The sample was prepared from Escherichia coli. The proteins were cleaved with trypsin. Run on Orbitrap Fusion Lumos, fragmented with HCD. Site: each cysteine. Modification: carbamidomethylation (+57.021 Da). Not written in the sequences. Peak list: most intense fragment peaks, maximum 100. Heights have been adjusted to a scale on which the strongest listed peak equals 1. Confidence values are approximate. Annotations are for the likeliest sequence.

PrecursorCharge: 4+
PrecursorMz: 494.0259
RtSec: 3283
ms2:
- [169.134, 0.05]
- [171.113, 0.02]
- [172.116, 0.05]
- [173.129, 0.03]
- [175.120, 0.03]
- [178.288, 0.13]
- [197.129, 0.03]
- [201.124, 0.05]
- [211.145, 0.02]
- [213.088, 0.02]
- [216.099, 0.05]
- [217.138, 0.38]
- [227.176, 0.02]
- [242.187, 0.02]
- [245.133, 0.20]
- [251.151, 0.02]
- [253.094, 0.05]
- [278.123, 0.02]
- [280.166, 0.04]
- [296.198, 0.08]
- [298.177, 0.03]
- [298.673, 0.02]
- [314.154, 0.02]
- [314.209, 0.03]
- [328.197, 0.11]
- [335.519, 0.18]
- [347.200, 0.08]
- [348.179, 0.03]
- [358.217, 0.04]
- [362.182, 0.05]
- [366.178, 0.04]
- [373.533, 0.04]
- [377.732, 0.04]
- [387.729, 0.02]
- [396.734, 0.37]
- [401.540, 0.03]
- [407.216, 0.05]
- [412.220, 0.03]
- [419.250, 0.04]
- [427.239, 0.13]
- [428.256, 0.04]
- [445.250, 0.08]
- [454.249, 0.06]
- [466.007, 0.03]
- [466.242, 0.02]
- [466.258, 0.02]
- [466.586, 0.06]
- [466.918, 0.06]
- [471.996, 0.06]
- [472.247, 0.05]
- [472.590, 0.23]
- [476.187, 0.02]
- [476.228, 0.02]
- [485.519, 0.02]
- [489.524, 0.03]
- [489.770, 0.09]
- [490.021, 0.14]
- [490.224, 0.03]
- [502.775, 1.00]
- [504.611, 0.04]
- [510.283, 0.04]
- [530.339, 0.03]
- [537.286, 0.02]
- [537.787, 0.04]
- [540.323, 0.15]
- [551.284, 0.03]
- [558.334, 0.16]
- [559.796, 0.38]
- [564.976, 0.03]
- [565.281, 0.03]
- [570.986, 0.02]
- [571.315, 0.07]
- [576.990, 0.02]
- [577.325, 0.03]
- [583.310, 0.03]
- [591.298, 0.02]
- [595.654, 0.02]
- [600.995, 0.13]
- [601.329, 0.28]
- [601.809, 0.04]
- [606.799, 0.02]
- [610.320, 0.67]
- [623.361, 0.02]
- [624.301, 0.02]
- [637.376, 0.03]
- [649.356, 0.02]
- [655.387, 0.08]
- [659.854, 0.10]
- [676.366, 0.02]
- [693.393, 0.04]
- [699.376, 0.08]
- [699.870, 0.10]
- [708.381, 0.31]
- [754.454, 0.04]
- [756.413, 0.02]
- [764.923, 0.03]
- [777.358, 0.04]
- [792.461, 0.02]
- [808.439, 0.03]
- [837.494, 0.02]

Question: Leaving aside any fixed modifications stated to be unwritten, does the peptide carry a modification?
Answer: Modifications to report: none.

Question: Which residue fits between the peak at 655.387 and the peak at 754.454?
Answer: Peak-to-peak difference 99.067; matches valine (V), residue mass 99.068.

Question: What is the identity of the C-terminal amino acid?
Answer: R (arginine).

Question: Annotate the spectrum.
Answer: internal-PV-CO = 169.134, internal-LS-CO = 173.129, y1 = 175.120, internal-PV = 197.129, internal-LS = 201.124, internal-LP = 211.145, internal-PD = 213.088, internal-TN = 216.099, a2 = 217.138, internal-IL = 227.176, b2 = 245.133, internal-SLP-H2O = 280.166, internal-ILS-H2O = 296.198, internal-SLP = 298.177, y5 2+ = 298.673, internal-ILS = 314.209, y9 3+ = 335.519, y6 2+ = 347.200, b3 = 358.217, y10 3+ = 373.533, y7 2+ = 396.734, y11 3+ = 407.216, internal-PVTN = 412.220, b4-H2O = 427.239, b4 = 445.250, y8 2+ = 454.249, y13 3+ = 472.590, precursor-H2O 4+ = 489.524, precursor-NH3 4+ = 489.770, precursor-NH3 4+ isotope = 490.021, y9 2+ = 502.775, y14 3+ = 510.283, a5 = 530.339, b5-H2O = 540.323, y10-NH3 2+ = 551.284, b5 = 558.334, y10 2+ = 559.796, y16 3+ = 576.990, y16 3+ isotope = 577.325, y11-NH3 2+ = 601.809, y11 2+ = 610.320, internal-PVTNPD = 624.301, b6-H2O = 637.376, b6 = 655.387, y12 2+ = 659.854, y6-NH3 = 676.366, y6 = 693.393, y13-H2O 2+ = 699.376, y13-NH3 2+ = 699.870, y13 2+ = 708.381, b7 = 754.454, y14-NH3 2+ = 756.413, y14 2+ = 764.923, y7 = 792.461, y15 2+ = 808.439, b8-H2O = 837.494

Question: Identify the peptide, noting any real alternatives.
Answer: MILSLPVTNPDVPHAGRR (almost certain)

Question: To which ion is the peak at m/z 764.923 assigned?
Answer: Ion: y14 2+. m/z: 764.923. Corresponds to the last 14 residues (LPVTNPDVPHAGRR), charge 2+.

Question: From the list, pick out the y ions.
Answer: y1, y5, y6, y7, y8, y9, y10, y11, y12, y13, y14, y15 and y16.

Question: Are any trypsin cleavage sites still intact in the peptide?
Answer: Yes; the enzyme missed 1, after R17.